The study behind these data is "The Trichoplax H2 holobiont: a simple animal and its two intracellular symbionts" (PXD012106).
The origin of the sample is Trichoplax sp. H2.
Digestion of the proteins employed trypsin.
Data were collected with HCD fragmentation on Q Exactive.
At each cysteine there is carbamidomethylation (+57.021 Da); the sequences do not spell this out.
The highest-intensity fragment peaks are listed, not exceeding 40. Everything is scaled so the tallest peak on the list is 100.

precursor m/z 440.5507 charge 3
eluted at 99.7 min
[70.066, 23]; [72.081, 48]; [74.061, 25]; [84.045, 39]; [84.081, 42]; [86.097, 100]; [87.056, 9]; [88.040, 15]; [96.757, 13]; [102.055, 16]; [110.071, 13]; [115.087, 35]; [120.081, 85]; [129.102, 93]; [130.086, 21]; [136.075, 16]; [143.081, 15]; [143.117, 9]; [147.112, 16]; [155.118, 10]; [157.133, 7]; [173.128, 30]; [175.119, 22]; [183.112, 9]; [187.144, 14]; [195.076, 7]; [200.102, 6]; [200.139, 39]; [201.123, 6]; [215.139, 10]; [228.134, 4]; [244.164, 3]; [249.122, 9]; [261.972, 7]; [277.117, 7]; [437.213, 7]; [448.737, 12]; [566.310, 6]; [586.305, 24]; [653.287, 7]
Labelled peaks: 70.07 (imm P) | 84.05 (imm E-H2O) | 84.08 (imm K-NH3) | 102.06 (a1) | 120.08 (imm F) | 175.12 (y1) | 448.74 (y7-H2O++) | 586.31 (y4)
Proposed peptides:
#1 EEFEAKPQWR - tentative, 60%
Measured neutral mass: 1318.630 Da